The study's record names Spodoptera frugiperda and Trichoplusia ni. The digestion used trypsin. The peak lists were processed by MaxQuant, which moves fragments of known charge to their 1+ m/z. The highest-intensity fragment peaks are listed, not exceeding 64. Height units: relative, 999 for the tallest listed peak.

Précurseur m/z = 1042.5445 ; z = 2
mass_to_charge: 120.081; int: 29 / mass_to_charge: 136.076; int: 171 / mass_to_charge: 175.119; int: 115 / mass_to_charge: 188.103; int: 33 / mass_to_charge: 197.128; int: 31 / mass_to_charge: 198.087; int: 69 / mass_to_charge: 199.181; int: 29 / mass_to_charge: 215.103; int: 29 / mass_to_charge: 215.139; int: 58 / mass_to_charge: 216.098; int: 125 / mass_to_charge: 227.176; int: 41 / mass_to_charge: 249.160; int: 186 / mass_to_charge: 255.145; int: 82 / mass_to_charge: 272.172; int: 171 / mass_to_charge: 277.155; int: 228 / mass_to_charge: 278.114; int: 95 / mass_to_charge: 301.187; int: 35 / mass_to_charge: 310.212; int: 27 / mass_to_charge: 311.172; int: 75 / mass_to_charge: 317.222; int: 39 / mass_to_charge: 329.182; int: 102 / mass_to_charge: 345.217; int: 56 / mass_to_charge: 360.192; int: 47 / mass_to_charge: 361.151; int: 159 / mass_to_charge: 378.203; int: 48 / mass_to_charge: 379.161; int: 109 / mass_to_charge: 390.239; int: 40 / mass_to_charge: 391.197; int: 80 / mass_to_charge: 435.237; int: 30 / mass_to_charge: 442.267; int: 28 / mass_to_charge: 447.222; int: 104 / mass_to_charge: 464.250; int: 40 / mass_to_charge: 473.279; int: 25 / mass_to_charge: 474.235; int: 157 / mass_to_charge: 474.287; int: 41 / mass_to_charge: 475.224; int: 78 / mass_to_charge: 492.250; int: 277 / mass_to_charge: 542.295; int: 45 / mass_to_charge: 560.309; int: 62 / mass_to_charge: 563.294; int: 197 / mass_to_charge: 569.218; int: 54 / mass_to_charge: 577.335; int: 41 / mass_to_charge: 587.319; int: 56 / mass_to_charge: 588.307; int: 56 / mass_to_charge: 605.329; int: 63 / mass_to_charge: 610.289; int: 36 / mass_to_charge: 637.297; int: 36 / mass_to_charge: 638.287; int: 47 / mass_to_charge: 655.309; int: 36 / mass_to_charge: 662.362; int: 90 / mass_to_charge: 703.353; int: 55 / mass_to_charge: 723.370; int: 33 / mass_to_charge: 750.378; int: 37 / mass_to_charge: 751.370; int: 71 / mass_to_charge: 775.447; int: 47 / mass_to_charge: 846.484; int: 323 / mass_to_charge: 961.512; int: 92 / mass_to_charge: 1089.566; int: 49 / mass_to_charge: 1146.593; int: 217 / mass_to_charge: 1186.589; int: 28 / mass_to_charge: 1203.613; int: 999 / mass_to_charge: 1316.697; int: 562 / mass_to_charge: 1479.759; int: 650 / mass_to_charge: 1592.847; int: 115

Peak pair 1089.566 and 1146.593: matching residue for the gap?
The gap equals 57.027 and corresponds to glycine (G), which has a residue mass of 57.021.

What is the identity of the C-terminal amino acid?
Arginine, symbol R.

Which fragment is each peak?
y12 at 1203.613, y14 at 1479.759, y13 at 1316.697, y8 at 846.484, b4 at 492.250, b2 at 277.155, y11 at 1146.593, y5 at 563.294, a2 at 249.160, imm. Y at 136.076, y2 at 272.172, YNT-H2O internal at 361.151, b4-H2O at 474.235, NT internal at 216.098, y1 at 175.119, b15 at 1592.847, YNT internal at 379.161, NTL internal at 329.182, YN internal at 278.114, y9 at 961.512, y6 at 662.362, y2-NH3 at 255.145, b3 at 391.197, b4-NH3 at 475.224, NTL-H2O internal at 311.172, b6-NH3 at 751.370, NT-H2O internal at 198.087, b5 at 605.329, TL internal at 215.139, b5-NH3 at 588.307, b5-H2O at 587.319, y10 at 1089.566, TLY internal at 378.203, TLY-H2O internal at 360.192, y7 at 775.447, a5 at 577.335, LYI internal at 390.239, a4 at 464.250, b6-H2O at 750.378, NT-CO internal at 188.103, TL-H2O internal at 197.128, y3 at 435.237, y12-NH3 at 1186.589

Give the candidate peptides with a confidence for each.
IYNTLYIGGQDALVAGYPR
Confidence in the match: secure, 99%
Other contenders: none found

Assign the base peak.
The peak at m/z 1203.613 is the ion y12, which here means the last 12 residues (GGQDALVAGYPR), charge 1+.

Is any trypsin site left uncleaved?
No.

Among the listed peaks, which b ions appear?
b2, b3, b4, b5 and b15.